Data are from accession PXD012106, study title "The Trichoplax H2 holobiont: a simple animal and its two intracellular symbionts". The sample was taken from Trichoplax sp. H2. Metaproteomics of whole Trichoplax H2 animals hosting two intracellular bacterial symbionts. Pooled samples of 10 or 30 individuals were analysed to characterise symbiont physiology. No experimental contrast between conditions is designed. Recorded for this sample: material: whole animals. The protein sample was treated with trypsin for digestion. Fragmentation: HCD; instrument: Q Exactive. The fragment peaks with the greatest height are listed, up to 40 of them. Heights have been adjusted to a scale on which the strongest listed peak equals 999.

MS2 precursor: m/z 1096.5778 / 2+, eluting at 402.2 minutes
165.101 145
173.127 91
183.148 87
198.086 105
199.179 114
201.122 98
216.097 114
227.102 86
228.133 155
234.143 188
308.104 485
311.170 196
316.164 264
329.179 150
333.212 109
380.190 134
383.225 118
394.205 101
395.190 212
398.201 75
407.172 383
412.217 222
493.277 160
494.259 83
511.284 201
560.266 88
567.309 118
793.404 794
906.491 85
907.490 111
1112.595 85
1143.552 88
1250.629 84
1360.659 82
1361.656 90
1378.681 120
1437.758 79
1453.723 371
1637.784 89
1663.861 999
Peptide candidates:
1. QSITVPIPEDISLYQFVSR [0.90]
Calculated mass: 2191.1525 Da
Error: -5.2 ppm
Intensity explained: 33%
Bond coverage: 5 of 18
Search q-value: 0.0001
From protein: Luciferin 4-monooxygenase (TRIADDRAFT_29779, B3S5F9)
Location: 7-25
Neutral mass: 2191.141 Da
Residues whose order the peaks leave open: Q1-S2, T4-V5, P6-I7, P8-D10, I11-R19
Peak identities: y14 at 1663.861, y12 at 1453.723, b4-H2O at 412.217, b5-H2O at 511.284, b3-H2O at 311.170, b3 at 329.179, b2 at 216.097, b2-H2O at 198.086, y9 at 1112.595